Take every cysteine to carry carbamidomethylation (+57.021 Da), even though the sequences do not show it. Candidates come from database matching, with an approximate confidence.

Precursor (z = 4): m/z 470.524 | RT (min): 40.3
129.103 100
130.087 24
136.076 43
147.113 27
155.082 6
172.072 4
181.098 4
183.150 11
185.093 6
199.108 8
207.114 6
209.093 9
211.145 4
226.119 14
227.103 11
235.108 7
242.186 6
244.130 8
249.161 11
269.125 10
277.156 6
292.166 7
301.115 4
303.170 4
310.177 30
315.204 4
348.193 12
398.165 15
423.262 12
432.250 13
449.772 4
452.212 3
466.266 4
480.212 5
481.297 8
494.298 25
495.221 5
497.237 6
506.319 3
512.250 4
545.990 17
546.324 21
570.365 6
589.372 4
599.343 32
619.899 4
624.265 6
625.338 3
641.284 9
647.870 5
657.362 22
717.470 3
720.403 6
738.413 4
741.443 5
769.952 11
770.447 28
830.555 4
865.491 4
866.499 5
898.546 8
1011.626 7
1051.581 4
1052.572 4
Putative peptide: KDPGNEVKLKLYALYK, near certain
Modifications: none
Elemental formula: C88H143N21O24
Theoretical neutral mass: 1878.0615 Da
Backbone bonds with an ion: 14 of 15
Protein: Enoyl-CoA delta isomerase 2 (ECI2, O75521)
Residues: 55-70
Taxon: Homo sapiens
Observed mass: 1878.067 Da
Residues the ladder does not order: K1-D2
Ions assigned: y1-H2O = 129.103 | y1-NH3 = 130.087 | Imm-Y = 136.076 | y1 = 147.113 | internal PG = 155.082 | internal GN = 172.072 | internal YA-CO = 207.114 | b2-H2O = 226.119 | b2-NH3 = 227.103 | internal YA = 235.108 | internal KL = 242.186 | b2 = 244.130 | internal LY-CO = 249.161 | internal PGN = 269.125 | internal LY = 277.156 | y2-H2O = 292.166 | internal GNE = 301.115 | y2 = 310.177 | internal LYA = 348.193 | internal PGNE = 398.165 | y3 = 423.262 | y7++ = 449.772 | prec-NH3++++ = 466.266 | y4 = 494.298 | b5-NH3 = 495.221 | internal PGNEV = 497.237 | y8++ = 506.319 | b5 = 512.250 | y14+++ = 545.990 | y14+++ isotope = 546.324 | y9++ = 570.365 | y10++ = 619.899 | b6-NH3 = 624.265 | y5 = 657.362 | b13-NH3++ = 720.403 | y12++ = 741.443 | y13++ = 769.952 | y6 = 770.447 | y7 = 898.546 | y8 = 1011.626

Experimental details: Species: Homo sapiens. The protein sample was treated with trypsin for digestion. MS/MS fragmentation: HCD.